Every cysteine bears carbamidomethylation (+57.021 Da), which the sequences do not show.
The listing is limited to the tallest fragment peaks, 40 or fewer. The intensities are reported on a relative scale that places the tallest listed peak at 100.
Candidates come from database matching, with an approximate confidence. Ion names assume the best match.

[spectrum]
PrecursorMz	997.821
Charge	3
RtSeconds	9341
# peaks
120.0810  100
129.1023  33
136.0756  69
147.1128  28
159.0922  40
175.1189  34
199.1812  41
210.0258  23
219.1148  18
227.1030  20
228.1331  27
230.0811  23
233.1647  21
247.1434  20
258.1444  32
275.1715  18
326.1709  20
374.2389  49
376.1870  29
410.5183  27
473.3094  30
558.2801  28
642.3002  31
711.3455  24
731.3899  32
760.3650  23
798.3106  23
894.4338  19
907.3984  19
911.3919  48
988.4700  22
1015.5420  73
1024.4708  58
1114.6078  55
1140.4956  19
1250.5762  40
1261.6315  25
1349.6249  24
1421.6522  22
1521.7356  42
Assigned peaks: 147.1128 -> y1+ +K | 275.1715 -> y2+ +Q | 374.2389 -> y3+ +V | 473.3094 -> y4+ +V | 731.3899 -> y6+ +EE | 1015.5420 -> y9+ +GNI | 1114.6078 -> y10+ +V | 1261.6315 -> y11+ +M[+15.9949] | 911.3919 -> b8+ | 1024.4708 -> b9+ +I | 1250.5762 -> b11+ +PE | 1349.6249 -> b12+ +V | 129.1023 -> y1-H2O+ | 258.1444 -> y2-NH3+ | 199.1812 -> a2+ | 227.1030 -> int PE | 228.1331 -> int NI | 326.1709 -> int PEV | 120.0810 -> imm(F) | 136.0756 -> imm(Y)
ID: ILDGEMDHIPEVAFYM[+15.9949]VGNIEEVVQK, 90%
Mods: oxidation on M16
Formula: C133H207N31O43S2
Monoisotopic mass: 2990.4405 Da
Explained intensity: 62%
From protein: ATP synthase subunit beta (DPMN_063231, A0A9D4HJY7)
Protein positions: 489-514
Precursor neutral mass: 2990.441 Da
Order taken from the database: I1-H8, P10-E11, A13-Y15, G18-I20

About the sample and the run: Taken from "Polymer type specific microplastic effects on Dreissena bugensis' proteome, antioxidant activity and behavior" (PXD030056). Sampled organism(s): Dreissena rostriformis bugensis. Digestive gland lysed in urea/thiourea/CHAPS buffer, sonicated, reduced, alkylated and trypsin-digested in solution; nano-LC on PepMap C18 (50 cm) with 170 min gradient; Q Exactive HF-X data-dependent acquisition, top 15. Recorded for this sample: material: digestive gland. The proteins underwent trypsin digestion. Spectra from Q Exactive HF-X.